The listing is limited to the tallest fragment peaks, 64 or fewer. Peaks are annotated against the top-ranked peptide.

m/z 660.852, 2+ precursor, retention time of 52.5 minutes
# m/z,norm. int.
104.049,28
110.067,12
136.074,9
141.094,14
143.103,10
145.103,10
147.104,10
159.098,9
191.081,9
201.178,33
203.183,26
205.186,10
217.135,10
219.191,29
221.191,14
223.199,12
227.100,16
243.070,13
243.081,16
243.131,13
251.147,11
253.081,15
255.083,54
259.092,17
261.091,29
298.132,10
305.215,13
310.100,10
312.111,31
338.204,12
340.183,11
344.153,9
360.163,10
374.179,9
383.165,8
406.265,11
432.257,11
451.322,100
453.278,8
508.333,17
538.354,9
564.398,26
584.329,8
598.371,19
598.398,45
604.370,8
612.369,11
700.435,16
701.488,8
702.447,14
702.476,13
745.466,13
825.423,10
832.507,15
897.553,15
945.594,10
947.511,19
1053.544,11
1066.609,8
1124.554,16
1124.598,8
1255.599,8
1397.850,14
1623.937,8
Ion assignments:
mz,ion
451.32,y1 +K(itraq8)
598.40,y2 +F
745.47,y3 +F
832.51,y4 +S
947.51,y5 +D
261.09,b2 +(ac)-SM
374.18,b3 +L
243.08,b2-H2O
360.16,int. MLD
305.22,whole tag
Best hit: (ac)-SMLDSFFK(itraq8)
Estimated confidence: 99%
Modifications: acetylation on the N-terminus and an iTRAQ 8-plex tag on K8 | Calculated mass: 1319.6738 Da | Explained intensity: 26% | Bond coverage: 6 of 7 | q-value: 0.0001 | Protein match: IST1-like protein (Ahy_A05g021762, A0A445CYC5) | Residues: 2-9 | Species: Arachis hypogaea | Stretches of unproven order: S1-M2

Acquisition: This sample is of Arachis hypogaea origin. Experimental condition: run type: fraction series; material: shell; extract: high-pH reversed-phase peptide fraction; itraq channels: mixed treatment conditions. The peptides result from digestion with trypsin. The instrument was TripleTOF 5600.